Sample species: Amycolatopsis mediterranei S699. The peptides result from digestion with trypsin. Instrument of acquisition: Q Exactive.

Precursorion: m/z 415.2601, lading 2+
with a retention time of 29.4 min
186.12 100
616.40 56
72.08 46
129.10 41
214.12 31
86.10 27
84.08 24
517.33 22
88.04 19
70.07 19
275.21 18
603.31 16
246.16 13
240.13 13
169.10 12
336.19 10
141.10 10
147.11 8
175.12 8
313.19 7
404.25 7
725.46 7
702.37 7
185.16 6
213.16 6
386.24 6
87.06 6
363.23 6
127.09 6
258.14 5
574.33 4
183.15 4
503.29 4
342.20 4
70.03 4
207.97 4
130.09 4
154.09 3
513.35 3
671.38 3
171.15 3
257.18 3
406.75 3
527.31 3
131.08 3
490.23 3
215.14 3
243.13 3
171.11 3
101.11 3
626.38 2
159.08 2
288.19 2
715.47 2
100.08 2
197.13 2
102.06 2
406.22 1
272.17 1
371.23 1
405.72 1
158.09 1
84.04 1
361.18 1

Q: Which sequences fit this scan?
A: NVVLEKK [99%]

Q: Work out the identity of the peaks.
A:
immonium V: 72.08
immonium E-H2O: 84.04
immonium K-NH3: 84.08
immonium L/I: 86.10
a1: 87.06
immonium K: 101.11
immonium E: 102.06
y1-H2O: 129.10
y1-NH3: 130.09
y1: 147.11
internal VL-CO: 185.16
a2: 186.12
internal VL: 213.16
b2: 214.12
internal LE-CO: 215.14
internal EK-H2O: 240.13
internal LE: 243.13
internal EK: 258.14
y2: 275.21
b3: 313.19
internal VLE: 342.20
internal LEK: 371.23
y3-H2O: 386.24
y3: 404.25
precursor-NH3^2+: 406.75
y4: 517.33
y5: 616.40
y6: 715.47

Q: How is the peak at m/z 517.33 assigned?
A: m/z 517.33 is due to y4, that is, the last 4 residues (LEKK), charge 1+.

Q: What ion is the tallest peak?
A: Peak at m/z 186.12, assigned a2: the first 2 residues (NV), charge 1+, minus CO.

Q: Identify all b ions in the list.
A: b2 and b3.